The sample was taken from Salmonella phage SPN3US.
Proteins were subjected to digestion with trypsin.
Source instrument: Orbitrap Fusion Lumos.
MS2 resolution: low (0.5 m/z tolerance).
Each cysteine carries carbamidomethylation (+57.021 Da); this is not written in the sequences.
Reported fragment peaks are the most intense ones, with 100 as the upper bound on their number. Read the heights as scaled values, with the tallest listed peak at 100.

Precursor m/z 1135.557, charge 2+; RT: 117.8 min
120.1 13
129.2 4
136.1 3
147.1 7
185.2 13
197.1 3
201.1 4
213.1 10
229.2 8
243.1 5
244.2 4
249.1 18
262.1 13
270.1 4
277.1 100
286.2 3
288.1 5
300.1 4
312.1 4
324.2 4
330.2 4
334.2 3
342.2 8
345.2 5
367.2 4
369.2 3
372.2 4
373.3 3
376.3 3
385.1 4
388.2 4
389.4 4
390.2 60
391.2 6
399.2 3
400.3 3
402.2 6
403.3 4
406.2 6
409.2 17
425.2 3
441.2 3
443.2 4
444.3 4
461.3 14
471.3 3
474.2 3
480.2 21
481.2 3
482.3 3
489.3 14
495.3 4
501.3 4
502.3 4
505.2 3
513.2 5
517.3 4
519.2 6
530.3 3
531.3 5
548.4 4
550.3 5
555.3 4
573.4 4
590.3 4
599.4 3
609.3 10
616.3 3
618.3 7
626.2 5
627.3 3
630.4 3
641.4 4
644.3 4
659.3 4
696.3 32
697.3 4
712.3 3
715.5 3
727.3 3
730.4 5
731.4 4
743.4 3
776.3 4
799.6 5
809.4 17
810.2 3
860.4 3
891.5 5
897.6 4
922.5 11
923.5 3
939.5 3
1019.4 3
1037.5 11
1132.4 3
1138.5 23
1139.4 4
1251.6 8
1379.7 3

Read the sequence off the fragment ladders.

Since the precursor at m/z 1135.557 has charge 2+, its neutral mass is 2269.099 Da.

y series, reading in from the C-terminus, initial value water plus a proton (19.018):
y1 147.1: +128.1 = K/Q
y2 262.1: +115.0 = D
y3 409.2: +147.1 = F
y4 480.2: +71.0 = A
y5 609.3: +129.1 = E
y6 696.3: +87.0 = S
y7 809.4: +113.1 = L/I
y8 922.5: +113.1 = L/I
y9 1037.5: +115.0 = D
y10 1138.5: +101.0 = T
y11 1251.6: +113.1 = L/I
y12 1379.7: +128.1 = K/Q
From: last y ion; to: whole peptide (MH+); difference: 890.4 = a gap (residues unknown)

With a proton (1.007) as the starting point, the b ladder from the N-terminus reads:
b2 277.1: +276.1 = a gap (could be E + F, or E + M(+15.99), or L/I + Y, in either order)
b3 390.2: +113.1 = L/I
b4 489.3: +99.1 = V
b5 618.3: +129.0 = E
b7 776.3: +158.0 = a gap (could be A + S, or G + T, in either order)
b9 1019.4: +243.1 = a gap (could be D + K/Q, or E + N, or G + W, or R + S, in either order)
b10 1132.4: +113.0 = L/I

Between the cleavages of b 776.3 and y 1379.7, by the precursor mass: 115.1 = D

That gives <276.1>LVE<158.0>D(K/Q)LTDLLSEAFD(K/Q); these steps do not settle the rest. Any L could be I.

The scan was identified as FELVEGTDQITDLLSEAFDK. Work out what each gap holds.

Gap 276.1 -> FE (276.111)
Gap 158.0 -> GT (158.069)
Total: 2269.100 Da calculated, 2269.099 Da from the precursor.

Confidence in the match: 0.99
Peak assignments: 147.1 -> y1, 249.1 -> a2, 262.1 -> y2, 277.1 -> b2, 372.2 -> b3-18, 390.2 -> b3, 409.2 -> y3, 461.3 -> a4, 471.3 -> b4-18, 480.2 -> y4, 481.2 -> y4 isotope, 489.3 -> b4, 590.3 -> a5, 609.3 -> y5, 618.3 -> b5, 696.3 -> y6, 697.3 -> y6 isotope, 776.3 -> b7, 809.4 -> y7, 810.2 -> y7 isotope, 922.5 -> y8, 923.5 -> y8 isotope, 1019.4 -> b9, 1037.5 -> y9, 1132.4 -> b10, 1138.5 -> y10, 1139.4 -> y10 isotope, 1251.6 -> y11, 1379.7 -> y12